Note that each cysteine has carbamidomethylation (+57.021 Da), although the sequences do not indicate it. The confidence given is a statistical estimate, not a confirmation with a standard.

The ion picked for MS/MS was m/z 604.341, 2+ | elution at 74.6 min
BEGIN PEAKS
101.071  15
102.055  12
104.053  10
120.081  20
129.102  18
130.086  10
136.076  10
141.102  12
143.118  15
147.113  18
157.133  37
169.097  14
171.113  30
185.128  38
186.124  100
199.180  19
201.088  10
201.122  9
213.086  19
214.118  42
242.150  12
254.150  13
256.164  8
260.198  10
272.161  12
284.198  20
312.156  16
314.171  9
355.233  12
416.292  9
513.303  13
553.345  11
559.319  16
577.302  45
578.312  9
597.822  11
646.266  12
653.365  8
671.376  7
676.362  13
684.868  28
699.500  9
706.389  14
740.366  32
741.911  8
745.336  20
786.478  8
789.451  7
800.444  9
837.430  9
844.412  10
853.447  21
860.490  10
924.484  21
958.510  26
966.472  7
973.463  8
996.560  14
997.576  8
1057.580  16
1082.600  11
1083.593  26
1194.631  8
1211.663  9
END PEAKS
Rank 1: VALALYPVSM(+15.99)K 0.99
Calculated mass: 1206.6682 Da
Bonds covered: 6 of 10
Neutral mass: 1206.667 Da
Ion assignments: y1 = 147.11; y5 = 577.30; y6 = 740.37; y7 = 853.45; y8 = 924.48; b2 = 171.11; b3 = 284.20; b4 = 355.23; y1-H2O = 129.10; y1-NH3 = 130.09; y5-CH4SO = 513.30; y6-CH4SO = 676.36; y7-CH4SO = 789.45; y8-CH4SO = 860.49; b10-CH4SO = 997.58; a2 = 143.12; int ALA = 256.16; imm(M) = 104.05; imm(Y) = 136.08
Looks chimeric with: KGESEDVVEMFGNQLK [z=3] - b2 = 186.12; y2 = 260.20; y5 = 559.32; b6 = 646.27; y6 = 706.39; b7 = 745.34; y7 = 837.43; y8 = 966.47

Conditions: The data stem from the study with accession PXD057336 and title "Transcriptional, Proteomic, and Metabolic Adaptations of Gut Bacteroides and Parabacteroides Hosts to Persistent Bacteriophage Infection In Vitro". Digestion enzyme: trypsin. Instrument: Orbitrap Exploris 480 (fragmentation by HCD).